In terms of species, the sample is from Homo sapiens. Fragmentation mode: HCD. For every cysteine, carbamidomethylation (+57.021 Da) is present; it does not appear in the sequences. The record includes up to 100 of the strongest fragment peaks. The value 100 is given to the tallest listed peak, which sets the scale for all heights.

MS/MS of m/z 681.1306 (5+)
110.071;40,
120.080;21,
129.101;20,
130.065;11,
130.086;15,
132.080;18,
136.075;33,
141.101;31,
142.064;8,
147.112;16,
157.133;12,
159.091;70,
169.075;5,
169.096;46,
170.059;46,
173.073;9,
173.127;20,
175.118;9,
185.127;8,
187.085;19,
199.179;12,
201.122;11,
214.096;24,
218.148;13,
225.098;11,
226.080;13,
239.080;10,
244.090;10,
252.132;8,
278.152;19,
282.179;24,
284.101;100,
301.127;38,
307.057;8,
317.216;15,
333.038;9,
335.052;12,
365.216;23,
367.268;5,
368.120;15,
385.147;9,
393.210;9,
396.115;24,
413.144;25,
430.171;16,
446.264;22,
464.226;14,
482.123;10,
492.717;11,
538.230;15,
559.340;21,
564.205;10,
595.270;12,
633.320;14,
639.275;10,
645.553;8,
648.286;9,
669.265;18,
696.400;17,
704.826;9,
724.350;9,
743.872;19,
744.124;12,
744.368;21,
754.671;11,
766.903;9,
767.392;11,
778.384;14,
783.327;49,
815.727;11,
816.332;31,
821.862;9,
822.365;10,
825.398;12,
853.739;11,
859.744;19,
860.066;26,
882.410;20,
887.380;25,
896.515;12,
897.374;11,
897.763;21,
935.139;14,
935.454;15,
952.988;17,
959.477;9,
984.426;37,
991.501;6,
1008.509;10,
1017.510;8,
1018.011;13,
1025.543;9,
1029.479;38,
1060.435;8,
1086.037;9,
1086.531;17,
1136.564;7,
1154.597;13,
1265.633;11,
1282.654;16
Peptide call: WNEPALIDQYHEGLSDHIQEELSHLEVAK picked at isotope +1
Conf.: fairly high, 90%
Molecular formula: C151H226N40O50 | Theoretical neutral mass: 3399.6371 Da | Bonds covered: 18 of 28 | Protein: Retrotransposon-derived protein PEG10 (PEG10, Q86TG7) | Stretches of unproven order: W1-N2, P4-A5, D8-Y10, G13-D16, H17-I18, L22-S23
Peak assignments:
m/z 147.11: y1
m/z 218.15: y2
m/z 317.22: y3
m/z 446.26: y4
m/z 559.34: y5
m/z 696.40: y6
m/z 896.52: y8
m/z 1025.54: y9
m/z 1154.60: y10
m/z 1282.65: y11
m/z 766.90: y13^2
m/z 952.99: y17^2
m/z 1017.51: y18^2
m/z 1086.04: y19^2
m/z 724.35: y19^3
m/z 859.74: y22^3
m/z 935.14: y24^3
m/z 301.13: b2
m/z 430.17: b3
m/z 129.10: y1-18
m/z 130.09: y1-17
m/z 201.12: y2-17
m/z 1265.63: y11-17
m/z 633.32: y11-17^2
m/z 1008.51: y18-18^2
m/z 284.10: b2-17
m/z 413.14: b3-17
m/z 282.18: internal-PAL
m/z 110.07: Imm-H
m/z 136.08: Imm-Y
m/z 159.09: Imm-W
m/z 1018.01: y18^2+i
m/z 1086.53: y19^2+i